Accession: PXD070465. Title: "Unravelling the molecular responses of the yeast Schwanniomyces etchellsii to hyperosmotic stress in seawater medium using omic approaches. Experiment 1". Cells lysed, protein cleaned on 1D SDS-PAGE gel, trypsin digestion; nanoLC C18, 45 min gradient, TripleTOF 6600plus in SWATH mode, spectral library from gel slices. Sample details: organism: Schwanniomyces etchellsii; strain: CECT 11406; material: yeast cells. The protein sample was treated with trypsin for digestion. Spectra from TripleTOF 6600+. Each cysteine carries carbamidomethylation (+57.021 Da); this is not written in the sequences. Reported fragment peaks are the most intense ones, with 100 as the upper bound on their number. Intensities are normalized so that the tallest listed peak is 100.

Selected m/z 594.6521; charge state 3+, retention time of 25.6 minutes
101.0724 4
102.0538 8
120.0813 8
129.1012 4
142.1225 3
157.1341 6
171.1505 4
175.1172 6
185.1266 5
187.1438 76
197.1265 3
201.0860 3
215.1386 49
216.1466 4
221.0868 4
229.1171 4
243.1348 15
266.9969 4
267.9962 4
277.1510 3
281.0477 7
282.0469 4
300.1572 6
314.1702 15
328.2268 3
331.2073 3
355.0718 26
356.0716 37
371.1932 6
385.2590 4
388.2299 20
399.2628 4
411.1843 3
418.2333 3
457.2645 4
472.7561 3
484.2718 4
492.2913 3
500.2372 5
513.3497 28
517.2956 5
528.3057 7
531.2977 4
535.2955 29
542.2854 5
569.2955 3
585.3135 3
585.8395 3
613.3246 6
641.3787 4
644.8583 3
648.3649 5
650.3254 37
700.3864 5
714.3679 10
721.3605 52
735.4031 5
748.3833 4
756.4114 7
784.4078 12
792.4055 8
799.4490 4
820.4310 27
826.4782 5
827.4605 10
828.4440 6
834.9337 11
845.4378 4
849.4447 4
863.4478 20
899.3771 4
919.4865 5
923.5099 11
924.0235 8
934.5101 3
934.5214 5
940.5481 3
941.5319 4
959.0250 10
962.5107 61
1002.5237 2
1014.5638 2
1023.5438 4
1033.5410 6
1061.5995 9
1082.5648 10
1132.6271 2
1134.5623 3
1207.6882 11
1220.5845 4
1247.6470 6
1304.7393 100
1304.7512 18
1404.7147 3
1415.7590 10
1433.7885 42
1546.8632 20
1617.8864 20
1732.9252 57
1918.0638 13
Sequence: LTEDKLYVVADFGGVR (secure)
Mods: none | Elemental formula: C81H128N20O25 | Calculated monoisotopic mass: 1780.9359 Da | Error: -0.8 ppm | Bond coverage: 11 of 15 | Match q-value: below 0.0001 | Residues the ladder does not order: E3-L6, G14-V15
Fragment assignments: immonium E 102.0538 | immonium F 120.0813 | y1+ 175.1172 | a2+ 187.1438 | b2-H2O+ 197.1265 | b2+ 215.1386 | y3+ 331.2073 | y4+ 388.2299 | b8-H2O++ 472.7561 | b9++ 531.2977 | y5+ 535.2955 | b5-H2O+ 569.2955 | y6+ 650.3254 | b6+ 700.3864 | y7+ 721.3605 | y14++ 784.4078 | y8+ 820.4310 | y15++ 834.9337 | b7-H2O+ 845.4378 | b7+ 863.4478 | y9+ 919.4865 | a8+ 934.5214 | b8+ 962.5107 | b9+ 1061.5995 | y10+ 1082.5648 | b10+ 1132.6271 | b11+ 1247.6470